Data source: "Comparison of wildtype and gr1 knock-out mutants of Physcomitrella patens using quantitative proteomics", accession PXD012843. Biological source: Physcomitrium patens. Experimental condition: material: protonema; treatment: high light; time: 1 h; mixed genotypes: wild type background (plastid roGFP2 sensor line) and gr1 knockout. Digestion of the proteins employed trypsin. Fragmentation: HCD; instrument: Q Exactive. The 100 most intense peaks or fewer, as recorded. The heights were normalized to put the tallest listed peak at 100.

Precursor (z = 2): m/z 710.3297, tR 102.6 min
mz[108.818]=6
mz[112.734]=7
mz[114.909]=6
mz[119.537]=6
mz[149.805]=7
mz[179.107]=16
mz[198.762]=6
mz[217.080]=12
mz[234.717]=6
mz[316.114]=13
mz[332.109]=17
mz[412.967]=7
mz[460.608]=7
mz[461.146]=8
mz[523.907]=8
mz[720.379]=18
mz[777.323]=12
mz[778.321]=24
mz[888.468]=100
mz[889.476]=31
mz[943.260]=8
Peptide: TDDEAPAGGLGGGFR
Est. probability: 90%
Alternative assignments: -
Molecular formula: C59H90N18O23; Calculated monoisotopic mass: 1418.6426 Da; Explained intensity: 61%; Bonds covered: 5 of 14; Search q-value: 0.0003; Protein: Uncharacterized protein (LOC112279795, A0A7I4DEK9); Residues: 104-118
Peak identities:
b2: 217.080
internal DEA: 316.114
b3: 332.109
b4: 461.146
y8: 720.379
y10: 888.468
y10 iso1: 889.476